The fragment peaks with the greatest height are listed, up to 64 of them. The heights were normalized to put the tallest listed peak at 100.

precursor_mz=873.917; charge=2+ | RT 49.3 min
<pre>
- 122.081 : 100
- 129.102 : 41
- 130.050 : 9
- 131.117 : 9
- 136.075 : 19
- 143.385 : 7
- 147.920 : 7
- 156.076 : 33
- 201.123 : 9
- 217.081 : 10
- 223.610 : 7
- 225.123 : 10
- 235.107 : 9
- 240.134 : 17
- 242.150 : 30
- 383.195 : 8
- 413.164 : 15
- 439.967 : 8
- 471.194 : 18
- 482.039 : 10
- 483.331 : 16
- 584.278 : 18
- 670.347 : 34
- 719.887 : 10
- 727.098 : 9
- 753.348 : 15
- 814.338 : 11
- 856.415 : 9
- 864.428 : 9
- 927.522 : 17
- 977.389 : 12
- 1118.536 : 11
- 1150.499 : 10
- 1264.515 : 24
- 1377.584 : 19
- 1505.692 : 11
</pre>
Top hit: LQKLDTAYDDLGNSGH
How sure: 99%
Modifications: none | Chemical formula: C74H115N21O28 | Theoretical neutral mass: 1745.8220 Da | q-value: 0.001 | From protein: Dipeptidyl peptidase 1 (CTSC, P53634) | Residues: 68-83 | Species: Homo sapiens | Measured neutral mass: 1745.819 Da | Order not fixed by the main ion series: L1-Q2, D5-A7, G12-G15
What each peak is: 156.076 -> y1 | 242.150 -> b2 | 1264.515 -> y12 | 136.075 -> imm Y | 1377.584 -> y13 | 584.278 -> y6 | 471.194 -> y5 | 483.331 -> b4 | 753.348 -> y14^2 | 977.389 -> y9 | 1505.692 -> y14 | 814.338 -> y8 | 225.123 -> b2-17

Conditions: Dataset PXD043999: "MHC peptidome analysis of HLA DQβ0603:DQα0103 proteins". The material is from Homo sapiens. Conditions of this sample: material: EBV-transformed B cell line, HLA-DQ peptidome. The analysis was done without digesting the sample with a protease. Fragmentation by HCD; spectra measured on Q Exactive.